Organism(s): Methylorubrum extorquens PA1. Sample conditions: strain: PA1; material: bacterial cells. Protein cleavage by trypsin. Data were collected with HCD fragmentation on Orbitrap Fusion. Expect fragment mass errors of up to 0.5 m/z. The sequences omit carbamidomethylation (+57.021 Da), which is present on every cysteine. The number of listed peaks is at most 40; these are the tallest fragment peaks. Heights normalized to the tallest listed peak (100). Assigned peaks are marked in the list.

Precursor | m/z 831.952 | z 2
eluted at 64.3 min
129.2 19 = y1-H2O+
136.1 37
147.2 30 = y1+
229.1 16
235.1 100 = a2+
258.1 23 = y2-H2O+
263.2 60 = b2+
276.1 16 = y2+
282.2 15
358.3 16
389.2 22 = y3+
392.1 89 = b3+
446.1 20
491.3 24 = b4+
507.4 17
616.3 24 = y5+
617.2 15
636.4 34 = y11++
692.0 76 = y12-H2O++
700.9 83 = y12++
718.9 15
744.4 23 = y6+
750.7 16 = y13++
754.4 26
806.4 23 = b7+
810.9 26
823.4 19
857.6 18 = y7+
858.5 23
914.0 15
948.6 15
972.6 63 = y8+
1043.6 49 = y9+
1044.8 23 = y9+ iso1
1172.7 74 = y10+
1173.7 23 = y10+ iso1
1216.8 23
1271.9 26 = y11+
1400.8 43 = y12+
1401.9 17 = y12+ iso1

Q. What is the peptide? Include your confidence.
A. YVEVEADLKQVLEK
Match confidence: very strong
Other contenders: -

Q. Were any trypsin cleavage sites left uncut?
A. 1; cleavage was missed after K9.

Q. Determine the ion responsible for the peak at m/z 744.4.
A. Assignment for m/z 744.4: y6+, i.e. the last 6 residues (KQVLEK), charge 1+.

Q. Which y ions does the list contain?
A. y1, y2, y3, y5, y6, y7, y8, y9, y10, y11, y12 and y13.